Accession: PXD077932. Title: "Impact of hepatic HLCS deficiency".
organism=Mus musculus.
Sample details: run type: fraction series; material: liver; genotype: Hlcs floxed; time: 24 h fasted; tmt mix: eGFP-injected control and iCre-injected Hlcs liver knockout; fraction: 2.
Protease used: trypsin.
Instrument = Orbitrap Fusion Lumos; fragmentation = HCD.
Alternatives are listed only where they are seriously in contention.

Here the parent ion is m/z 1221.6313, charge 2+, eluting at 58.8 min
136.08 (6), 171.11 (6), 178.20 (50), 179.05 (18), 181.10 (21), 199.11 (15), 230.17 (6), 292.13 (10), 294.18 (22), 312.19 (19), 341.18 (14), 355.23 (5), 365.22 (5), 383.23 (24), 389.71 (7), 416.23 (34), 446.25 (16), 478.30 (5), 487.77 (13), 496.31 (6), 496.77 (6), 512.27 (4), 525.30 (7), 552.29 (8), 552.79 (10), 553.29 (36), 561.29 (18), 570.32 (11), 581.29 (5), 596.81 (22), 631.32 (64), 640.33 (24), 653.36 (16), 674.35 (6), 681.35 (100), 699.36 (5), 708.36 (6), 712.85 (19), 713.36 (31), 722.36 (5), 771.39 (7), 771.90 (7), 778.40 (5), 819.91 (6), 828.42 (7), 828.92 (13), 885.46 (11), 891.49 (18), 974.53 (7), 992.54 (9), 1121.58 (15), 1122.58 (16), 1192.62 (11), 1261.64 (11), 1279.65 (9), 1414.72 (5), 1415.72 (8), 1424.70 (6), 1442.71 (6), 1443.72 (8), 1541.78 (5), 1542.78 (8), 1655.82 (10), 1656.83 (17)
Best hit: (+229.16)-ADHQPLTEASYVNLPTIALC(+57.02), secure, 99%
PTMs: a TMT 6/10/11-plex tag on the N-terminus and carbamidomethylation on C20 | Elemental formula: C105[13C]4H173N26[15N]O34S | Calculated monoisotopic mass: 2441.2464 Da | Error: +0.7 ppm | Matched intensity: 75% | Bonds covered: 15 of 19 | Taxon: Mus musculus | Termini: one end was not made by the enzyme | Residues the ladder does not order: A1-D2, P15-A18
Peak labels:
136.08 6 imm(Y)
171.11 6 internal-PT-CO
178.20 50 ?
179.05 18 y(1)
181.10 21 internal-PT-H2O
199.11 15 internal-PT
230.17 6 whole tag
292.13 10 y(2)
294.18 22 internal-PLT-H2O
312.19 19 internal-PLT
341.18 14 ?
355.23 5 ?
365.22 5 ?
383.23 24 internal-PTIA
389.71 7 ?
416.23 34 b(2)
446.25 16 ?
478.30 5 ?
487.77 13 ?
496.31 6 internal-PTIAL
496.77 6 ?
512.27 4 internal-PLTEA
525.30 7 a(3)
552.29 8 ?
552.79 10 ?
553.29 36 b(3)
561.29 18 ?
570.32 11 ?
581.29 5 ?
596.81 22 ?
631.32 64 b(10)-H2O++
640.33 24 b(10)++
653.36 16 a(4)
674.35 6 y(6)
681.35 100 b(4)
699.36 5 ?
708.36 6 ?
712.85 19 b(11)-H2O++
713.36 31 b(11)-H2O++ iso1
722.36 5 ?
771.39 7 b(12)++
771.90 7 b(12)++ iso1
778.40 5 b(5)
819.91 6 ?
828.42 7 b(13)++
828.92 13 b(13)++ iso1
885.46 11 ?
891.49 18 b(6)
974.53 7 b(7)-H2O
992.54 9 b(7)
1121.58 15 b(8)
1122.58 16 b(8) iso1
1192.62 11 b(9)
1261.64 11 b(10)-H2O
1279.65 9 b(10)
1414.72 5 a(11)
1415.72 8 a(11) iso1
1424.70 6 b(11)-H2O
1442.71 6 b(11)
1443.72 8 b(11) iso1
1541.78 5 b(12)
1542.78 8 b(12) iso1
1655.82 10 b(13)
1656.83 17 b(13) iso1